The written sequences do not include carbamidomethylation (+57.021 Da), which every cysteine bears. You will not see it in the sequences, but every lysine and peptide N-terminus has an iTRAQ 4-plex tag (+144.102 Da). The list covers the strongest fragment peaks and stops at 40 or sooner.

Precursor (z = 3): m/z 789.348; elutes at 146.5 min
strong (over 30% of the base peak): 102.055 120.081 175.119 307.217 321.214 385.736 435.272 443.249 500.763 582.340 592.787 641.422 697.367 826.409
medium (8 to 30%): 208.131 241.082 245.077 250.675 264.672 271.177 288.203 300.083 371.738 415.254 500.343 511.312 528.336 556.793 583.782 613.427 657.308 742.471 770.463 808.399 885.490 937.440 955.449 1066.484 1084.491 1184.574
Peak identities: y1+ (175.12) | y2+ (288.20) | y3+ (435.27) | y4+ (582.34) | y5+ (697.37) | y6+ (826.41) | y7+ (955.45) | y8+ (1084.49) | b2+ (415.25) | b2++ (208.13) | b3+ (528.34) | b3++ (264.67) | b4+ (641.42) | b4++ (321.21) | b5+ (770.46) | b5++ (385.74) | b6+ (885.49) | b6++ (443.25) | b7++ (500.76) | y2-NH3+ (271.18) | y6-H2O+ (808.40) | y7-H2O+ (937.44) | y8-H2O+ (1066.48) | b3-NH3+ (511.31) | b9-H3PO4+ (1184.57) | b9-H3PO4++ (592.79) | b10-H3PO4++ (657.31) | a3+ (500.34) | a4+ (613.43) | a5+ (742.47) | int. ED (245.08) | imm E (102.06) | imm F (120.08)
Call: RNLLEDDS(ph)DEEEDFFLR
Probability correct: 0.99
Next best: none
Mods: phosphorylation on S8
Elemental formula: C95[13C]3H149N25[15N]O40P
Matched intensity: 87%
Backbone bonds with an ion: 14 of 16
Residues whose order the peaks leave open: R1-N2, S8-D9

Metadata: The sample was sourced from Mus musculus. Digestion was done with trypsin. These spectra were measured on Q Exactive.